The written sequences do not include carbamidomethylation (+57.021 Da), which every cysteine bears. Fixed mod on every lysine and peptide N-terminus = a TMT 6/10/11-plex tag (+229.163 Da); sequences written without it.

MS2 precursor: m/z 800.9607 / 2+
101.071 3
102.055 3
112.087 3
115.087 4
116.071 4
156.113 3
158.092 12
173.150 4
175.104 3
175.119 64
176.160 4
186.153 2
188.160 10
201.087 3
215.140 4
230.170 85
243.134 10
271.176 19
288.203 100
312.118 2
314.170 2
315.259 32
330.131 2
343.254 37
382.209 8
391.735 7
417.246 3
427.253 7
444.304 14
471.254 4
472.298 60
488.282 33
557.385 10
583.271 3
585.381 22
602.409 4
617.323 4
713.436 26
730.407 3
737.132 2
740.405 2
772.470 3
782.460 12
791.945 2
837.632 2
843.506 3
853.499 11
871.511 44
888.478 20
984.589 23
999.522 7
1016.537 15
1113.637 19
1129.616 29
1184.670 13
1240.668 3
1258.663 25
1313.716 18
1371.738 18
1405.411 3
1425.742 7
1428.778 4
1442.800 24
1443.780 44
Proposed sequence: LELQSALEAEIR - secure, 99%
Modified residues: only the fixed ones
Calculated monoisotopic mass: 1599.9035 Da
Precursor error: +2.1 ppm
Share of listed intensity explained: 81%
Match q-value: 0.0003
Order taken from the database: S5-A6
Peak assignments: 101.071 = Q immonium; 102.055 = E immonium; 112.087 = R-NH3 immonium; 158.092 = y1-NH3+; 175.119 = y1+; 201.087 = int EA; 215.140 = int EL-CO; 230.170 = whole tag; 243.134 = int EL; 271.176 = y2-NH3+; 288.203 = y2+; 312.118 = int EAE-H2O; 314.170 = int ALE; 315.259 = a1+; 330.131 = int EAE; 343.254 = b1+; 417.246 = y3+; 444.304 = a2+; 471.254 = y4-NH3+; 472.298 = b2+; 488.282 = y4+; 557.385 = a3+; 585.381 = b3+; 617.323 = y5+; 713.436 = b4+; 730.407 = y6+; 782.460 = b5-H2O+; 853.499 = b6-H2O+; 871.511 = b6+; 888.478 = y8+; 984.589 = b7+; 1016.537 = y9+; 1113.637 = b8+; 1129.616 = y10+; 1184.670 = b9+; 1258.663 = y11+; 1313.716 = b10+

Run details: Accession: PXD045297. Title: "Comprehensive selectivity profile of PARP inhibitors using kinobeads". Sample source (organism): Homo sapiens. Conditions of this sample: material: lysate mix of HEK293, K-562, HepG2 cells and placenta; method: kinobeads pull-down, TMT labelled. Digest: trypsin.